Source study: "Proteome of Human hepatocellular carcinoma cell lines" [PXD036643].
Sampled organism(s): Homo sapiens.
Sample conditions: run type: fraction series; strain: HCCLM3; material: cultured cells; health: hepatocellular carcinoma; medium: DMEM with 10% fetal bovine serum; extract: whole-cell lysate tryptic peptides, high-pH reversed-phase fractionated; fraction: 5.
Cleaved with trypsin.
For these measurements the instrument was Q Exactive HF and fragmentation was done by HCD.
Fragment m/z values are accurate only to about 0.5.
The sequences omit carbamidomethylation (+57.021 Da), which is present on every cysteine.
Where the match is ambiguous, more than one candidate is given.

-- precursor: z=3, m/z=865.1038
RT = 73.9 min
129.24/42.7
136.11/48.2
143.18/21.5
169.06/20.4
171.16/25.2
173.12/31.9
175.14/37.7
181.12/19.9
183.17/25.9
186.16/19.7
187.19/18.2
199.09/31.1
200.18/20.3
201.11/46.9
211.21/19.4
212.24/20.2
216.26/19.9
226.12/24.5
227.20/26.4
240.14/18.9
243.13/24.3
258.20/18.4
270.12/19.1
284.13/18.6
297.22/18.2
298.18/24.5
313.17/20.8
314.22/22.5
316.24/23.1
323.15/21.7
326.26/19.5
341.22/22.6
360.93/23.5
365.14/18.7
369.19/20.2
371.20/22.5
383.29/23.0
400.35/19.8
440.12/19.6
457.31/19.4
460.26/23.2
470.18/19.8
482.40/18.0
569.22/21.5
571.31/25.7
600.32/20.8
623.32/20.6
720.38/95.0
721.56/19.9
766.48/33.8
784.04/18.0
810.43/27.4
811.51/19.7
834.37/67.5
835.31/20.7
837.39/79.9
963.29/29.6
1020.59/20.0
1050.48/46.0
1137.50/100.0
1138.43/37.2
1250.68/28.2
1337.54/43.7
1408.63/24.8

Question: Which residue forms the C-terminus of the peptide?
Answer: Arginine (R).

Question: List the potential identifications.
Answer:
1. GLISEEELGASVASLSSENPYATIR: 0.99

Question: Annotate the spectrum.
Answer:
1137.50: y10
720.38: y6
834.37: y7
136.11: immonium Y
1050.48: y9
1337.54: y12
175.14: y1
1138.43: y10+i
1250.68: y11
171.16: b2
1408.63: y13
360.93: y6^2
460.26: y4
371.20: b4
569.22: y10^2
835.31: y7+i
623.32: y5
721.56: y6+i
270.12: y2-18
284.13: b3
482.40: y8^2